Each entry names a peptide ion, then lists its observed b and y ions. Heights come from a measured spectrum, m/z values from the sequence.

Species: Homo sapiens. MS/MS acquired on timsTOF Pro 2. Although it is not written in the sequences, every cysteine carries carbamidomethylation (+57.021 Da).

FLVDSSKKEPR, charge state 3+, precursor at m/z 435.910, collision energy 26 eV
261.160 59 b2
272.172 53 y2
329.206 53 y5^2
372.722 89 y6^2
401.214 63 y3
416.238 57 y7^2
473.751 72 y8^2
523.285 100 y9^2
529.309 63 y4
579.828 57 y10^2
657.404 45 y5
744.436 31 y6
831.468 25 y7
946.495 25 y8
1045.564 16 y9

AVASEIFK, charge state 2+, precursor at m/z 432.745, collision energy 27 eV
294.181 62 y2
407.265 70 y3
536.308 16 y4
623.340 20 y5
694.377 100 y6
793.445 33 y7

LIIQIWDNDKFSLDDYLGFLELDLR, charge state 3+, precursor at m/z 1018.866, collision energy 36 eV
227.175 47 b2
288.203 13 y2
403.230 22 y3
468.318 48 b4
516.314 77 y4
538.311 69 y9^2
581.402 91 b5
619.843 27 y10^2
645.357 94 y5
677.356 23 y11^2
693.874 50 b11^2
737.390 11 b12^2
758.441 32 y6
767.481 29 b6
882.508 12 b7
905.509 51 y7
908.959 56 b15^2
962.531 100 y8
990.491 34 b16^2
1047.033 37 b17^2
1075.544 39 b18^2
1075.615 47 y9
1087.044 27 y18^2
1111.578 13 b9
1144.558 70 y19^2
1149.078 39 b19^2
1205.620 25 b20^2
1237.597 45 y20^2
1238.678 13 y10
1239.673 50 b10
1270.141 21 b21^2
1294.139 27 y21^2
1353.705 22 y11
1358.169 65 y22^2
1386.742 47 b11
1414.711 26 y23^2
1468.732 29 y12
1473.774 20 b12
1581.816 10 y13

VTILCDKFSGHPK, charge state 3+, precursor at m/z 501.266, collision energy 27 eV
244.166 56 y2
314.207 46 b3
381.224 14 y3
458.238 40 y8^2
489.260 49 b8^2
525.278 45 y5
538.253 54 y9^2
594.795 100 y10^2
651.337 39 y11^2
672.346 57 y6
701.861 49 y12^2
702.349 48 b6
800.441 59 y7
915.468 11 y8
1075.499 65 y9
1188.583 53 y10